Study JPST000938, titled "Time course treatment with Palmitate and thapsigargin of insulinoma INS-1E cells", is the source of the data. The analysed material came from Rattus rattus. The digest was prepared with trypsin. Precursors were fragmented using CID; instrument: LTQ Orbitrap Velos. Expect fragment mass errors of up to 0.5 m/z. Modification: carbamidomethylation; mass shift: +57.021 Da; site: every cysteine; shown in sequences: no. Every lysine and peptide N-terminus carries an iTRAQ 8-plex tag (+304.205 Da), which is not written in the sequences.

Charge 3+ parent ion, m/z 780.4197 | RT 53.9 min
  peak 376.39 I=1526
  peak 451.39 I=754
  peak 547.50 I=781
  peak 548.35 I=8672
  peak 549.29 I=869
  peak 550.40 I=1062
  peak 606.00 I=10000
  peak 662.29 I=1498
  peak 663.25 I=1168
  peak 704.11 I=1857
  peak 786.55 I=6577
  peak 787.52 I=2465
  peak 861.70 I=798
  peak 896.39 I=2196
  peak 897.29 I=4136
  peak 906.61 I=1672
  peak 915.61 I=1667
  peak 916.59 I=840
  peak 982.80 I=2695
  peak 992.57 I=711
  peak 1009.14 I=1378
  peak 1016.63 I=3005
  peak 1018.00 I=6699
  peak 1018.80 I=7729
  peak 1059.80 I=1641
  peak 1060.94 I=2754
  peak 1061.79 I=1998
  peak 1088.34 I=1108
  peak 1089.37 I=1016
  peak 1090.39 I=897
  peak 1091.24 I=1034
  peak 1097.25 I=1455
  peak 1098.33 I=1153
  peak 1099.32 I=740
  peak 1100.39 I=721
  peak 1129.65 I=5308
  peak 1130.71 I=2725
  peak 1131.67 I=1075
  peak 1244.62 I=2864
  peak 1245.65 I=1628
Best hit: AGDKDDITEPAVCALR
Certainty: 99%
PTMs: only the fixed ones
Precursor error: -1.7 ppm
Matched intensity: 56%
Bonds covered: 8 of 15
Order not shown by the fragments: G2-D3, K4-D5, P10-A11, V12-R16
Fragment annotation:
y(7)	786.55
y(8)	915.61
y(9)	1016.63
y(10)	1129.65
y(11)	1244.62
y(13) 2+	896.39
y(15) 2+	982.80
b(1)	376.39
b(3)	548.35
b(6) 2+	606.00
b(11) 2+	861.70
b(8)-H2O 2+	704.11
b(3) M+1	549.29
y(7) M+1	787.52
y(8) M+1	916.59
y(10) M+1	1130.71
y(11) M+1	1245.65